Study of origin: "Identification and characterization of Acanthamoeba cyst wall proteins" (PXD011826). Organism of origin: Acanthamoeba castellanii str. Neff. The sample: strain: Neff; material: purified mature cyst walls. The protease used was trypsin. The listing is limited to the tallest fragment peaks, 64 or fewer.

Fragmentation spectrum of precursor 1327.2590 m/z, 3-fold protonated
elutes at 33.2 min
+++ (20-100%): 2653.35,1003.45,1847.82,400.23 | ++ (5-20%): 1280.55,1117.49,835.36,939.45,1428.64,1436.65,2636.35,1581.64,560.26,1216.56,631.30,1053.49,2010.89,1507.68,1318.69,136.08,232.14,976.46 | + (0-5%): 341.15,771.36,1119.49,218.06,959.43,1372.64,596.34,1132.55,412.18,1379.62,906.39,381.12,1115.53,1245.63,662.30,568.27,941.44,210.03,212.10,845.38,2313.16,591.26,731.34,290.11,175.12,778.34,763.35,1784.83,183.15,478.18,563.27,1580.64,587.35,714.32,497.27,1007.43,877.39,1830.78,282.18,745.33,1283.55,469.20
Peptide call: GC[Carbamidomethyl]YPIATNVGVLYADASGC[Carbamidomethyl]YPNEAGVYNPAGM[Oxidation]AC[Carbamidomethyl]PAGR [very strong, 99%]
Chemical formula: C170H255N47O56S4 | Bonds covered: 26 of 37 | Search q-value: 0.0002
Fragment matches: y10 1003.45; y18 1847.82; y4 400.23; y12 1280.55; y11 1117.49; y8 835.36; y10-CH4SO 939.45; y14 1436.65; y5 560.26; y12-CH4SO 1216.56; y6 631.30; y11-CH4SO 1053.49; y19 2010.89; y15 1507.68; Y immonium 136.08; y2 232.14; b9 976.46; PNE internal 341.15; y8-CH4SO 771.36; b2 218.06; b9-NH3 959.43; y14-CH4SO 1372.64; PIATNV internal 596.34; b11 1132.55; PNEA internal 412.18; y13 1379.62; y9 906.39; b3 381.12; b11-NH3 1115.53; b12 1245.63; b6 662.30; PNEAGV internal 568.27; PN internal 212.10; b5 591.26; y1 175.12; y7 778.34; b7 763.35; b4 478.18; a5 563.27; PIATN internal 497.27; b8 877.39; y18-NH3 1830.78; PIA internal 282.18; b7-H2O 745.33; PNEAG internal 469.20